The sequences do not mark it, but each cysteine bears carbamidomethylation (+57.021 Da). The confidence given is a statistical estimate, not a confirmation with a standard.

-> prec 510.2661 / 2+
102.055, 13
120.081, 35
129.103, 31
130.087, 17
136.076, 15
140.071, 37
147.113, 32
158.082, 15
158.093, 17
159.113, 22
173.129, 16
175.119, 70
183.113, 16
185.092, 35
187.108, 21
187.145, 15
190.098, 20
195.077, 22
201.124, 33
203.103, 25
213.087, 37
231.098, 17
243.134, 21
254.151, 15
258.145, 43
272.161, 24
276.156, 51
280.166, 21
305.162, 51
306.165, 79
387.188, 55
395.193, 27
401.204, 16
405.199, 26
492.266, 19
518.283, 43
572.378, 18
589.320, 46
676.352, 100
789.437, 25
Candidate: ETLSALEEK
Certainty: 99%
Mods: none
Formula: C43H74N10O18
Mass error: -0.6 ppm
Explained intensity: 57%
Bond coverage: 7 of 8
Species: Fusobacterium nucleatum
Observed mass: 1018.518 Da
Order taken from the database: E1-T2
Marked peaks:
- 102.055: a1
- 129.103: y1-H2O
- 130.087: y1-NH3
- 147.113: y1
- 173.129: int(LS-CO)
- 183.113: int(LS-H2O)
- 201.124: int(LS)
- 203.103: a2
- 213.087: b2-H2O
- 231.098: b2
- 243.134: int(LE)
- 254.151: int(LSA-H2O)
- 258.145: y2-H2O
- 272.161: int(LSA)
- 276.156: y2
- 387.188: y3-H2O
- 401.204: int(SALE)
- 405.199: y3
- 518.283: y4
- 589.320: y5
- 676.352: y6
- 789.437: y7

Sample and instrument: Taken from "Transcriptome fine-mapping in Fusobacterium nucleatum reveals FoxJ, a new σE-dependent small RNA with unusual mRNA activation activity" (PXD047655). Sample from Fusobacterium nucleatum subsp. nucleatum ATCC 23726. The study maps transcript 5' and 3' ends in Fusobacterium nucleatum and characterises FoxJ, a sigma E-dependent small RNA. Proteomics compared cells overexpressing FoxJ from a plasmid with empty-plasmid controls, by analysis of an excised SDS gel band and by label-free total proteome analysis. The sample: strain: ATCC 23726; material: cells; genome: NZ_CP028109.1. Proteolysis was carried out with trypsin. The fragmentation method was HCD, and the measurements were made on Orbitrap Fusion.